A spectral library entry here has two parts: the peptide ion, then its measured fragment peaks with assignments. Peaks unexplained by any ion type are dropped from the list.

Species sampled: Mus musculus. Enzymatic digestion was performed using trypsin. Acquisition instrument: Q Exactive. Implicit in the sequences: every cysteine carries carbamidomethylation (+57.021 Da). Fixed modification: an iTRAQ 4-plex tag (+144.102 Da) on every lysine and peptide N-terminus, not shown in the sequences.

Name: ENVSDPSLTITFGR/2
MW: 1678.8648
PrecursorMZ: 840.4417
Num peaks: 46
112.087 3 R-NH3 immonium
120.080 6 F immonium
145.108 12 tag ion
158.092 4 y1-NH3
167.081 2 internal-PS-H2O
175.119 20 y1
185.092 4 internal-PS
187.143 2 internal-LT-CO
197.129 1 internal-LT-H2O
215.114 2 y2-NH3
215.138 2 internal-LT
221.128 3 internal-TF-CO
232.140 4 y2
246.157 12 a1
249.123 2 internal-TF
274.152 16 b1
280.165 4 internal-PSL-H2O
298.176 5 internal-PSL
316.185 2 internal-TIT
360.199 6 a2
362.181 4 y3-NH3
371.168 3 b2-NH3
379.208 3 y3
388.195 29 b2
399.223 4 internal-PSLT
459.269 15 a3
470.241 2 b3-NH3
480.256 5 y4
487.264 13 b3
556.286 5 b4-H2O
574.297 3 b4
576.317 2 y5-NH3
593.341 3 y5
671.314 5 b5-H2O
672.300 2 b5-NH3
689.322 19 b5
694.386 3 y6
807.468 2 y7
873.410 3 b7
894.500 3 y8
973.549 6 y9-H2O
991.556 100 y9
1106.592 4 y10
1193.621 9 y11
1292.687 2 y12
1406.736 4 y13
Confidence in the match: 0.99

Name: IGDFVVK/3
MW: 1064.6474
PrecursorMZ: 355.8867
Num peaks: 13
120.081 19 F immonium
145.109 19 tag ion
230.199 4 a1
258.194 6 b1
274.189 1 y1-NH3
291.215 66 y1
315.216 3 b2
390.284 48 y2
402.248 5 a3
430.243 100 b3
489.354 1 y3
549.317 10 a4
577.312 12 b4
Confidence in the match: 0.90

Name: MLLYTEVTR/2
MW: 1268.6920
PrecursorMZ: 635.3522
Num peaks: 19
102.055 12 E immonium
136.076 59 Y immonium
145.108 81 tag ion
158.092 13 y1-NH3
175.119 100 y1
248.154 25 a1
259.140 16 y2-NH3
276.150 47 b1
375.235 26 y3
389.234 47 b2
394.159 11 internal-YTE
474.322 15 a3
489.264 22 y8-NH3^2
502.319 38 b3
605.324 38 y5
665.385 13 b4
748.417 13 b5-H2O
768.388 94 y6
881.473 85 y7
Confidence in the match: 0.99

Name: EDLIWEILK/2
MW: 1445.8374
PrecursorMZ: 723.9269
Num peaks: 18
145.109 65 tag ion
159.091 19 W immonium
246.157 7 a1
274.152 9 b1
291.214 100 y1
342.202 10 internal-DLI
389.179 96 b2
404.298 60 y2
429.214 8 internal-IWE
474.269 19 a3
502.263 100 b3
517.383 43 y3
615.349 41 b4
646.426 20 y4
801.427 13 b5
832.506 49 y5
930.473 16 b6
945.590 13 y6
Confidence in the match: 0.99